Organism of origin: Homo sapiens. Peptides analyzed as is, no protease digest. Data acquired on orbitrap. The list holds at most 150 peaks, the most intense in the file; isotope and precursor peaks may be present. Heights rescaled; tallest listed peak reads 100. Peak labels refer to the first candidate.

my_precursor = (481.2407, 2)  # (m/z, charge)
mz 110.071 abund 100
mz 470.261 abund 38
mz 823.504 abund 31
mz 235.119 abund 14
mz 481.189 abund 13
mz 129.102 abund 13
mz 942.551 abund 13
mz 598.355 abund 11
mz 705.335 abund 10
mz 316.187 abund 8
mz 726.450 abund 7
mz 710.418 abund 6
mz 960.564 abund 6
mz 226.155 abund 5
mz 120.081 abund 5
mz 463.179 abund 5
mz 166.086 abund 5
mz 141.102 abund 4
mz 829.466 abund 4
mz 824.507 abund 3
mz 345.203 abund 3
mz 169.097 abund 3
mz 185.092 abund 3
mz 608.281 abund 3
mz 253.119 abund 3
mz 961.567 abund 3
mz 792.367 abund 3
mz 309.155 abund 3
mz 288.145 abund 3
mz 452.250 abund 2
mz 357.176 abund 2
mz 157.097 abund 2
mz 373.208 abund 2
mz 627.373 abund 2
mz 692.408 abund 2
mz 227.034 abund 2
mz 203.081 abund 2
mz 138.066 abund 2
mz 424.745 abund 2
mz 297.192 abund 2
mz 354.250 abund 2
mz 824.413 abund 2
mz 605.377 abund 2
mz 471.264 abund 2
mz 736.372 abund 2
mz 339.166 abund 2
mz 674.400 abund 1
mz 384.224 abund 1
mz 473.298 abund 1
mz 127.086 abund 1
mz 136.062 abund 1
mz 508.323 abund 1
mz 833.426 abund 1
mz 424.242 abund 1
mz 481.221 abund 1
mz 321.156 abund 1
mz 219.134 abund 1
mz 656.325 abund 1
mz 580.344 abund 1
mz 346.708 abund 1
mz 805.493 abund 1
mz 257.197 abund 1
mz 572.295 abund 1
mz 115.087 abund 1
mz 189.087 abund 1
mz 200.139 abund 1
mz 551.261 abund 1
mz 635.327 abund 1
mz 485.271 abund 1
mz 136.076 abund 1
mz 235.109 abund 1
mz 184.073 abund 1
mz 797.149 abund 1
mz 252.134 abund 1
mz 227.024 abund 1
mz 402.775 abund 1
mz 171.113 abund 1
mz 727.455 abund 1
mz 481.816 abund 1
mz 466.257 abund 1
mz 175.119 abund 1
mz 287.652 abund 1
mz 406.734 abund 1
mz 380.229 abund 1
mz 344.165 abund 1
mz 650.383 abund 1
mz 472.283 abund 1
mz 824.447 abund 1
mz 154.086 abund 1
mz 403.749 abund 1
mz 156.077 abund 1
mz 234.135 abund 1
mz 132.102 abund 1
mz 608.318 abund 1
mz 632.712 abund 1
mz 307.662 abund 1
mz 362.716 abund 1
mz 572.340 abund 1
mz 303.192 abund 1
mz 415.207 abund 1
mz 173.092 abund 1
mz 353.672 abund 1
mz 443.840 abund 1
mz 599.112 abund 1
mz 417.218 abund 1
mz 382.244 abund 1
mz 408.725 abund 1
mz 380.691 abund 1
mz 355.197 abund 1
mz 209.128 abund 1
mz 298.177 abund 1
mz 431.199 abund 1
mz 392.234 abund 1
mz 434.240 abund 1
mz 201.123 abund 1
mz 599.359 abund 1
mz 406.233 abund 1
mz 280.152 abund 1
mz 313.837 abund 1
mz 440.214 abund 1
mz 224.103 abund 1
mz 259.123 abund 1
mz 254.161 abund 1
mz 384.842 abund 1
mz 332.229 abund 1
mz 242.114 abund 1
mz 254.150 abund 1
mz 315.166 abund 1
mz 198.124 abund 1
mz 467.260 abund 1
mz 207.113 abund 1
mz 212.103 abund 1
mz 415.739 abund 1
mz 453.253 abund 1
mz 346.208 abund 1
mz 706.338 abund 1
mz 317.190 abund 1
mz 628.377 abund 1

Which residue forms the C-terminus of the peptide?
Residue: phenylalanine (F).

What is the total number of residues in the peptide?
Residues: 9.

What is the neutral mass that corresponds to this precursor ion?
The m/z less the proton mass (1.00728), all multiplied by 2, is 960.467 Da.

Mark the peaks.
110.071 = Imm-H | 120.081 = Imm-F | 166.086 = y1 | 235.109 = y2-H2O | 235.119 = b2 | 253.119 = y2 | 288.145 = b3-H2O | 297.192 = int PAK | 384.224 = int PAKS | 608.318 = b6 | 656.325 = y6 | 824.413 = y8

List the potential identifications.
HPAKSSTSF
Match confidence: 98%
Likely co-fragmented peptide: HPKKPGPSL [z=2] - 132.102 = y1 | 219.134 = y2 | 316.187 = y3 | 373.208 = y4 | 470.261 = y5 | 598.355 = y6 | 726.450 = y7 | 823.504 = y8 | 829.466 = b8